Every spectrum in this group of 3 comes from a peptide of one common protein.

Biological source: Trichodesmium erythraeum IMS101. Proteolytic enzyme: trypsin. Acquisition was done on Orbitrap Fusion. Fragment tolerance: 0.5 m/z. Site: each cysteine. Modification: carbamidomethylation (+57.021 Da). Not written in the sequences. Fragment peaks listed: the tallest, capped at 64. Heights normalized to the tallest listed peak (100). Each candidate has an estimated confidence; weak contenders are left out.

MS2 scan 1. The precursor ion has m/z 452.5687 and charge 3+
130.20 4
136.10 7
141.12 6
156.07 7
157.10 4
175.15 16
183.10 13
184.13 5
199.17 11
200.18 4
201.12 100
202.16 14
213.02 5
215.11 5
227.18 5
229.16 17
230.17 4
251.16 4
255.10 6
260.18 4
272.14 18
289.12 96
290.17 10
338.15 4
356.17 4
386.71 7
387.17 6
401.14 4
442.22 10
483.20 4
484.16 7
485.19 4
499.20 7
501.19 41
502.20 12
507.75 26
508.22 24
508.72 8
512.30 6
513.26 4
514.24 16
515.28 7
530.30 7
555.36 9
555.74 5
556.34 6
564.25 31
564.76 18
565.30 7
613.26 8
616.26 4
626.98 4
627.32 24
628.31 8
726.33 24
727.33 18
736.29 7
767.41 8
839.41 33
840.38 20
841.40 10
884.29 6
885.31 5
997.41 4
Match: DLIIERDPDNR, 99%
Assignments: 175.15: y1; 289.12: y2; 501.19: y4; 251.16: y4(2+); 616.26: y5; 386.71: y6(2+); 507.75: y8(2+); 564.25: y9(2+); 229.16: b2; 272.14: y2-NH3; 483.20: y4-H2O; 442.22: y7-H2O(2+); 555.36: y9-H2O(2+); 201.12: a2; 502.20: y4 M+1

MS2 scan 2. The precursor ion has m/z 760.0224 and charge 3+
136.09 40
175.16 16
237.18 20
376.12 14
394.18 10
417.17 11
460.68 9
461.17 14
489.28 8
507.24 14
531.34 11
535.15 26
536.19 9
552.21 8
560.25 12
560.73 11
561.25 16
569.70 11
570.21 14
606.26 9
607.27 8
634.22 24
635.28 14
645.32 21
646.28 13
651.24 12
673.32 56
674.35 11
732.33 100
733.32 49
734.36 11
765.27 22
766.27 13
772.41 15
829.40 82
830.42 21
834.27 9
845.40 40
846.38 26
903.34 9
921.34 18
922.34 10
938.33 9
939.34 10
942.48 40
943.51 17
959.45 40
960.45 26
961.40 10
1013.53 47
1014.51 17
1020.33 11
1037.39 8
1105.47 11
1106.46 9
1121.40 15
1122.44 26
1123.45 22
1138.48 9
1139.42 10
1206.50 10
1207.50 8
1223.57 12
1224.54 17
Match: QGNDHVMSSVTYNLSNNLER, 99%
Assignments: 175.16: y1; 417.17: y3; 531.34: y4; 645.32: y5; 732.33: y6; 845.40: y7; 959.45: y8; 1122.44: y9; 1223.57: y10; 552.21: b5; 651.24: b6; 942.48: y8-NH3; 1105.47: y9-NH3; 1206.50: y10-NH3; 535.15: b5-NH3; 634.22: b6-NH3; 938.33: b9-H2O; 939.34: b9-NH3; 1037.39: b10-H2O; 1138.48: b11-H2O; 569.70: b11-H2O(2+); 136.09: Imm-Y; 536.19: b5-NH3 M+1; 733.32: y6 M+1; 846.38: y7 M+1; 943.51: y8-NH3 M+1; 960.45: y8 M+1; 1106.46: y9-NH3 M+1; 1123.45: y9 M+1; 1207.50: y10-NH3 M+1

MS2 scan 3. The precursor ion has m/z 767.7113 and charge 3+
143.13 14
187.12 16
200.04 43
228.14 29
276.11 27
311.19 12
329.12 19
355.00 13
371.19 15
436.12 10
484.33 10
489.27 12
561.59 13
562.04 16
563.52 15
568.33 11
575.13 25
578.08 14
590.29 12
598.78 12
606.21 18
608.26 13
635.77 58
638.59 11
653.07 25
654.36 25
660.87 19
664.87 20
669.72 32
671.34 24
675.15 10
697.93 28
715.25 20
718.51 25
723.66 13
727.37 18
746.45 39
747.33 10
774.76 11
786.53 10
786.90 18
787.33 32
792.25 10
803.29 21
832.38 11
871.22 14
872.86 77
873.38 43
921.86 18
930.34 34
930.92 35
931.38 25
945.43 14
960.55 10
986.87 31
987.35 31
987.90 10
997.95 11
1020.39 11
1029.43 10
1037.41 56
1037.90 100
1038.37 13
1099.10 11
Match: NLTIDGDENNRVTINAQGNSR, 99%
Assignments: 746.45: y7; 960.55: y9; 608.26: y11(2+); 787.33: y14(2+); 563.52: y15(3+); 872.86: y16(2+); 930.92: y17(2+); 987.35: y18(2+); 1037.90: y19(2+); 228.14: b2; 329.12: b3; 671.34: b12(2+); 871.22: b16(2+); 1020.39: b19(2+); 311.19: b3-H2O; 200.04: a2; 747.33: y7 M+1

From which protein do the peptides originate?
Periplasmic protein TonB links inner and outer membranes-like (Tery_2593, Q111N4).

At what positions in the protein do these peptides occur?
NLTIDGDENNRVTINAQGNSR (61-81), DLIIERDPDNR (655-665), QGNDHVMSSVTYNLSNNLER (862-881).

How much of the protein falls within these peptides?
Residues covered: 52; residues in the protein: 1197; coverage: 4%.